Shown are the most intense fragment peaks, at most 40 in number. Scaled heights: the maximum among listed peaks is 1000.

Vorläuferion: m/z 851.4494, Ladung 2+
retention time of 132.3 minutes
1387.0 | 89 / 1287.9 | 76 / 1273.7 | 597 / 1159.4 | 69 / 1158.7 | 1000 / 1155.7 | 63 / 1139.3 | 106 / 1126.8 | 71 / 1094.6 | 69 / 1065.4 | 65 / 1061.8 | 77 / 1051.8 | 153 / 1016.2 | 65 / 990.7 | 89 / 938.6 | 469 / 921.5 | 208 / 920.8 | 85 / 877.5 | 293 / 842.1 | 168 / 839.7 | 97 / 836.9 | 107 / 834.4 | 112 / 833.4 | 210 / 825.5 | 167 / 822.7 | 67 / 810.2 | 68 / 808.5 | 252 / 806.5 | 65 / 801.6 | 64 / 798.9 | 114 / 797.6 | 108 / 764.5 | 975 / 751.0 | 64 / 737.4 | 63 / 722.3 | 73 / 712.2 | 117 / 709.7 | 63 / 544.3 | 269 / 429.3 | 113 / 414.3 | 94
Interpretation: [+57.0215]-SGNIDPALIPFIMEK (prob. 65%)
Identified fragments:
1158.7 → y10
764.5 → y6
1273.7 → y11
938.6 → b9
877.5 → y7
544.3 → b5
808.5 → b8-NH3
921.5 → b9-NH3
825.5 → b8
712.2 → b7
429.3 → b4
797.6 → a8
1387.0 → y12
990.7 → y8
1061.8 → y9
751.0 → y13^2

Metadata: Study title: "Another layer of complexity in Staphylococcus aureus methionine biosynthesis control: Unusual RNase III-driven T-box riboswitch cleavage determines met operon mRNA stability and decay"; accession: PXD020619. The biological source of the sample is Staphylococcus aureus subsp. aureus str. Newman. Digestion was done with trypsin. The experiment used CID for fragmentation. Low-resolution MS/MS; allow 0.5 m/z on fragment masses.